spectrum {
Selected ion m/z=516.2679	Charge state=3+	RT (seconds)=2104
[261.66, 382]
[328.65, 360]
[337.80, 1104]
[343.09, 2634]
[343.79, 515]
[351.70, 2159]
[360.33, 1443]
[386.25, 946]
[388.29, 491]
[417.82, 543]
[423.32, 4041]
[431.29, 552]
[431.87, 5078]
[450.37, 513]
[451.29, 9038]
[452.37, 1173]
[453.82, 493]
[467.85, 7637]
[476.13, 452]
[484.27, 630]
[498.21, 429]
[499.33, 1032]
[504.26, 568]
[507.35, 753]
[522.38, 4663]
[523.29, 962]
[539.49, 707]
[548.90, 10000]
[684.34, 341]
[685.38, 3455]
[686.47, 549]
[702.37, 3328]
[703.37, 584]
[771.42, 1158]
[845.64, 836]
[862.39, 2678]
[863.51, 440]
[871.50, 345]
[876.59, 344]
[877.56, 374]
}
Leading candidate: (+304.21)-M(+15.99)SYC(+57.02)YAK(+304.21)
Assignment confidence: 0.99
Molecular formula: C56[13C]14H109N11[15N]4O19S2; Theoretical neutral mass: 1545.7817 Da; Mass error: +0.1 ppm; Organism: Mus musculus; Measured neutral mass: 1545.782 Da; Order not shown by the fragments: M1-Y3
Annotation:
mz,ion
451.29,y1
431.87,b4^2
522.38,y2
423.32,y4^2
685.38,y3
702.37,b3
862.39,b4
351.70,b3^2
523.29,y2 M+1
845.64,y4
703.37,b3 M+1
686.47,y3 M+1
863.51,b4 M+1
261.66,y2^2
684.34,b3-H2O

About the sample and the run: Sample organism: Mus musculus. Quantitative proteomics of mouse ear and back skin dermis, with and without oncogenic SmoM2 expression, to test whether dermis composition differs between skin regions and affects basal cell carcinoma initiation. The 12 samples were TMT-labelled, pooled and fractionated. Conditions of this sample: material: dermis. The digesting enzyme was trypsin. MS2 spectra: CID, acquired on Orbitrap Fusion Lumos. Fragment m/z values are accurate only to about 0.5.